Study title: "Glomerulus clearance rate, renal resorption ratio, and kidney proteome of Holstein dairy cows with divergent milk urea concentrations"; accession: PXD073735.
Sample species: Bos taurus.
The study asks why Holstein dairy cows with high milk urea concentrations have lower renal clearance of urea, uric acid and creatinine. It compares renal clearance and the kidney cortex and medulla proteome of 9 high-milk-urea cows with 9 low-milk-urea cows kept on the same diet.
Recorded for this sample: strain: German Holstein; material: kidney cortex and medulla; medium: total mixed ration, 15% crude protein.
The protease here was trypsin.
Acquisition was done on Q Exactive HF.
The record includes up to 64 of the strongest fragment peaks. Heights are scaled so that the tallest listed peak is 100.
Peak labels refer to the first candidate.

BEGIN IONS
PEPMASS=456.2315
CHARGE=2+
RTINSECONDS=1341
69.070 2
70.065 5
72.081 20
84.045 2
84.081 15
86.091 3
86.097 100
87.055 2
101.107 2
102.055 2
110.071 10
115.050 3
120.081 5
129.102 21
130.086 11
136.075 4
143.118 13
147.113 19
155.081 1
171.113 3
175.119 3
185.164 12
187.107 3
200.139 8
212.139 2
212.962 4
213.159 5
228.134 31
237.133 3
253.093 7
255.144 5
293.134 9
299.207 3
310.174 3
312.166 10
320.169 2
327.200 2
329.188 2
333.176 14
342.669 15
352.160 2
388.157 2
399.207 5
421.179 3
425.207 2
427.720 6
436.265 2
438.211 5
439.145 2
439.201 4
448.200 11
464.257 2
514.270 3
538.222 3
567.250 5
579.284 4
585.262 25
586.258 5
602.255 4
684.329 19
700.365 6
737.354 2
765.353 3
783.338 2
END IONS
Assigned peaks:
- imm(V), 72.081
- imm(E-H2O), 84.045
- imm(K-NH3), 84.081
- imm(L/I), 86.097
- a2, 87.055
- imm(K), 101.107
- imm(E), 102.055
- imm(H), 110.071
- b2, 115.050
- y1-H2O, 129.102
- y1-NH3, 130.086
- internal GI-CO, 143.118
- y1, 147.113
- internal GI, 171.113
- internal IV-CO, 185.164
- a3, 200.139
- internal IV, 213.159
- b3, 228.134
- internal VH, 237.133
- internal HD, 253.093
- y5^2, 293.134
- a4, 299.207
- b4, 327.200
- y3, 333.176
- y6^2, 342.669
- internal VHD, 352.160
- y7^2, 399.207
- y8^2, 427.720
- a5, 436.265
- y4, 448.200
- b5, 464.257
- y5-H2O, 567.250
- b6, 579.284
- y5, 585.262
- y6, 684.329
- a8, 737.354
- b8, 765.353
Hits:
1. GGIVHDGEK	99%
Calculated monoisotopic mass: 910.4508 Da; Error: -2.6 ppm; Matched intensity: 82%; Cleavages seen: 7 of 8; Protein match: Peroxisomal sarcosine oxidase (PIPOX, Q29RU9); Protein positions: 166-174; Taxon: Bos taurus; Termini: one end was not made by the enzyme